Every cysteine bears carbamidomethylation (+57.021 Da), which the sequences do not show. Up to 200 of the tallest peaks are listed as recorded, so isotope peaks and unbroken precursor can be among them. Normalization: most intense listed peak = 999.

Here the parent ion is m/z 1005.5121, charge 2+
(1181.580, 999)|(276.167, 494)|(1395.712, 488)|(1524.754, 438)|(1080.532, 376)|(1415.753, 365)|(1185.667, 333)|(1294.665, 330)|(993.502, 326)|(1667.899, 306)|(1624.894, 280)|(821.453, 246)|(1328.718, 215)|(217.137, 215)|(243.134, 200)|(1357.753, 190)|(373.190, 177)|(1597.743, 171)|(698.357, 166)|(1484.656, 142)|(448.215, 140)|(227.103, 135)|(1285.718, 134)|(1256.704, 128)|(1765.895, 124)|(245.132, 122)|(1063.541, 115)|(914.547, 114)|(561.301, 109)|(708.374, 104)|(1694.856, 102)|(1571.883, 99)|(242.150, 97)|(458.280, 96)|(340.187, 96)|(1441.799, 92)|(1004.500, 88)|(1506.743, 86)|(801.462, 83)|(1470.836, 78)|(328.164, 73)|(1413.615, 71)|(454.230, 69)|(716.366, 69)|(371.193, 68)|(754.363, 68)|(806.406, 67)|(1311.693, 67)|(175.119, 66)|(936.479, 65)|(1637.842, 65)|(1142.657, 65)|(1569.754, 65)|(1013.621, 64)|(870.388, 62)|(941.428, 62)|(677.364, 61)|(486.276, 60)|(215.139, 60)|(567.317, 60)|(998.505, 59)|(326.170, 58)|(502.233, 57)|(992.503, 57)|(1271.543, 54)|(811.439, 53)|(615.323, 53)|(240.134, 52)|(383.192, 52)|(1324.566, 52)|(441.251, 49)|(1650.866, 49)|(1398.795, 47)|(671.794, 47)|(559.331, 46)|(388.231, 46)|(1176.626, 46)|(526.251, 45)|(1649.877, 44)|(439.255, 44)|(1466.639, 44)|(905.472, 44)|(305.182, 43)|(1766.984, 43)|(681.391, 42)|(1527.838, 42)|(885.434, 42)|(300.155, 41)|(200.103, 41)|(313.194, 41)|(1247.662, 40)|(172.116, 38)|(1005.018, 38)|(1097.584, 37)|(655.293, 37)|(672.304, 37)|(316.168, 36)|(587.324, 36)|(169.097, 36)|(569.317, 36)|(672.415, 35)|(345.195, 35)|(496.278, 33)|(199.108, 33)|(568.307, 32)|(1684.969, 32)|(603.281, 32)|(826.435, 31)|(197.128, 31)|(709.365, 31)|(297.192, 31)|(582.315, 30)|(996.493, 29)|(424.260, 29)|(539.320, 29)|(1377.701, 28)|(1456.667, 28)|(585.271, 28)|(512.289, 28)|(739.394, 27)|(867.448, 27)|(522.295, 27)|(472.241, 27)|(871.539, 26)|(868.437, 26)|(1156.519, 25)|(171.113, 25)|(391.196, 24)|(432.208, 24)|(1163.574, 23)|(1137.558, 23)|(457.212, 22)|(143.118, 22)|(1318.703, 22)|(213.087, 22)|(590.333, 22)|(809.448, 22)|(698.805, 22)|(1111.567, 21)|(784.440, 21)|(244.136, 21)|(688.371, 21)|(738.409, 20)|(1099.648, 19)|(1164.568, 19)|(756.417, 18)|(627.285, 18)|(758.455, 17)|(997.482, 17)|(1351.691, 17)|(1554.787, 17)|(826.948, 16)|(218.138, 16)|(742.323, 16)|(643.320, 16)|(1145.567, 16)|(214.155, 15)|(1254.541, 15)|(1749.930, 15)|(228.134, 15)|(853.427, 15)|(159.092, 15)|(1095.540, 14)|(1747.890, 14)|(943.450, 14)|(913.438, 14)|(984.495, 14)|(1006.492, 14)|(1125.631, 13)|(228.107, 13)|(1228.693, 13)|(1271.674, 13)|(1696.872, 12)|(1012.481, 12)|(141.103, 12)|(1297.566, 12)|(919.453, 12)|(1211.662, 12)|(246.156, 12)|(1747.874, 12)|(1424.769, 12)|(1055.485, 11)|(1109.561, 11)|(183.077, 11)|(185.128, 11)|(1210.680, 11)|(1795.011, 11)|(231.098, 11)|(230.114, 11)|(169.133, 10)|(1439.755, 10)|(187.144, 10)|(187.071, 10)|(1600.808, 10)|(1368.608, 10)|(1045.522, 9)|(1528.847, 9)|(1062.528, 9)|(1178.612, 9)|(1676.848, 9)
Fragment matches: y(1) +R at 175.119 | y(2) +T at 276.167 | y(3) +D at 391.196 | y(4) +G at 448.215 | y(5) +I at 561.301 | y(6) +F at 708.374 | y(7) +L at 821.453 | y(8) +D at 936.479 | y(9) +G at 993.502 | y(10) +S at 1080.532 | y(11) +T at 1181.580 | y(12) +I at 1294.665 | y(13) +T at 1395.712 | y(13) 2+ at 698.357 | y(14) +E at 1524.754 | y(15) +L at 1637.842 | y(16) +G at 1694.856 | y(17) +A at 1765.895 | b(2) +MI at 245.132 | b(3) +A at 316.168 | b(4) +G at 373.190 | b(5) +L at 486.276 | b(6) +E at 615.323 | b(7) +T at 716.366 | y(8)-NH3 at 919.453 | y(10)-H2O at 1062.528 | y(11)-H2O at 1163.574 | y(13)-H2O at 1377.701 | y(14)-H2O at 1506.743 | y(14)-NH3 2+ at 754.363 | y(16)-H2O at 1676.848 | y(17)-H2O at 1747.890 | b(8)-H2O at 811.439 | a(2) at 217.137 | a(4) at 345.195 | a(5) at 458.280 | a(6) at 587.324 | a(7) at 688.371 | internal GL-CO at 143.118 | internal GL at 171.113 | internal IA at 185.128 | internal TI-CO at 187.144 | internal TI-H2O at 197.128 | internal ET-H2O at 213.087 | internal TI at 215.139 | internal ET at 231.098 | internal IAG at 242.150 | internal LE at 243.134 | internal GLE at 300.155 | internal AGLE at 371.193 | a(2) M+1 at 218.138 | internal LE M+1 at 244.136 | y(11)-H2O M+1 at 1164.568
Top hit: MIAGLETITSGDLFIGDTR, very high, 99%
Modified residues: none
Monoisotopic mass: 2009.0139 Da
Cleavages seen: 17 of 18
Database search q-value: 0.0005
Observed mass: 2009.010 Da
Residues the ladder does not order: M1-I2

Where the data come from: The specimen is from Enterobacter cloacae. Cleavage enzyme: trypsin. Instrument: Q Exactive Plus. Where isotope peaks gave a fragment's charge, it was converted to its singly charged m/z.